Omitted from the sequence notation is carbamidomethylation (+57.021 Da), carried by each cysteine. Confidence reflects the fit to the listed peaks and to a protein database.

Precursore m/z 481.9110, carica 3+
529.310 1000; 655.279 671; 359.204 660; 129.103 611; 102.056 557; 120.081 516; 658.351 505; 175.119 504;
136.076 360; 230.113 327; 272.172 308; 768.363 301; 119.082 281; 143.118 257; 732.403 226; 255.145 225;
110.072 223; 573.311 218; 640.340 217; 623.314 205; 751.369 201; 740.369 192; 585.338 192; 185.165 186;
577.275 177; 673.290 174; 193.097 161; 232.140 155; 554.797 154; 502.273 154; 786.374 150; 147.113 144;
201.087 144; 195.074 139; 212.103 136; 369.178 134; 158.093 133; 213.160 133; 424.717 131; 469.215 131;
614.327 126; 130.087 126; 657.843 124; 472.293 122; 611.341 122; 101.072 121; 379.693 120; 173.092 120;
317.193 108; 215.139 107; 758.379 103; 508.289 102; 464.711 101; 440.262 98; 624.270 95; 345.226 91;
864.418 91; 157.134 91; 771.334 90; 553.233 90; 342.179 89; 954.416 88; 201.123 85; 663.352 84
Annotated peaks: 102.056 is a1, 158.093 is y1-NH3, 175.119 is y1, 201.123 is internal IS, 255.145 is y2-NH3, 272.172 is y2, 342.179 is y3-NH3, 359.204 is y3, 469.215 is b4-H2O, 472.293 is y4, 529.310 is y5, 614.327 is y11++, 640.340 is y6-H2O, 655.279 is b6-H2O, 657.843 is y12++, 658.351 is y6, 673.290 is b6, 758.379 is a7, 768.363 is b7-H2O, 786.374 is b7
Putative IDs:
* ESNREGLEGISPR (confidence 0.99)
Modified residues: none | Formula: C58H98N20O23 | Precursor mass error: -0.1 ppm | Intensity explained: 45% | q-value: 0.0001 | From protein: PrkA protein (prkA, Q1D060) | Residues whose order the peaks leave open: N3-G6
Likely also present: NPQDYLGR [z=2] - 212.103 is b2, 232.140 is y2, 345.226 is y3, 508.289 is y4, 623.314 is y5, 751.369 is y6

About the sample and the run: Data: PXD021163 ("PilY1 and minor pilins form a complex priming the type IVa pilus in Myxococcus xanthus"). Species of origin: Myxococcus xanthus DK 1622. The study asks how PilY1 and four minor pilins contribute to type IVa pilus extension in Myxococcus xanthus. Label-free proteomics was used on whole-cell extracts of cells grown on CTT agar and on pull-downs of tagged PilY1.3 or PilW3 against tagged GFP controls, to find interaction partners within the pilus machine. Sample conditions: strain: DK1622 derivative. Protease: trypsin. The mass spectrometer was Q Exactive.